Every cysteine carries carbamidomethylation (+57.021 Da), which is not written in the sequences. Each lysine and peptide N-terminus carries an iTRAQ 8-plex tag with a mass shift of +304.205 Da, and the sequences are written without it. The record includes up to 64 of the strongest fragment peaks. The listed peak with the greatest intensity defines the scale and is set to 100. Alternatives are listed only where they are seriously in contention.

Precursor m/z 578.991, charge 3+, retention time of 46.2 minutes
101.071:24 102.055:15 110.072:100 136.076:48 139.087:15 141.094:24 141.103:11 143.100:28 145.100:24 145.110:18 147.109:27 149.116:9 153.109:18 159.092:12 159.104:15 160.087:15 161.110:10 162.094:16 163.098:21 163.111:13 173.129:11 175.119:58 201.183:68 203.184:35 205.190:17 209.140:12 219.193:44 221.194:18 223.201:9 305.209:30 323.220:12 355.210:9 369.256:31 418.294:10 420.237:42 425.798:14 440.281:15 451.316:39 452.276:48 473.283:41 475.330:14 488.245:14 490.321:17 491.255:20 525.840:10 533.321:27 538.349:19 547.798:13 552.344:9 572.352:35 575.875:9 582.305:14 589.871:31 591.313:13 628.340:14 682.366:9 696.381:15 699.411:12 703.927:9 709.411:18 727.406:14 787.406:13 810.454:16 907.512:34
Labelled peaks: y1 +R (175.119); y4 +GLQ (473.283); y5 +V (572.352); y6 +H (709.411); y6(2+) (355.210); y7 +T (810.454); y8 +P (907.512); b1 +F (452.276); b3 +QF (727.406); b7(2+) (582.305); a2 (552.344); a3 (699.411); immonium Q (101.071); immonium H (110.072)
Sequence: FQFTPTHVGLQR (99%)
Modifications: only the fixed ones | Formula: C73[13C]7H123N22[15N]O20 | Theoretical neutral mass: 1733.9520 Da | Backbone bonds with an ion: 8 of 11 | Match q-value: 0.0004 | Source protein: Protein 4.2 (EPB42, P16452) | Organism: Homo sapiens | Observed mass: 1733.951 Da

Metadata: Species of origin: Homo sapiens. Sample details: material: uterosacral ligament connective tissue. Proteolytic enzyme: trypsin. Recorded on Q Exactive.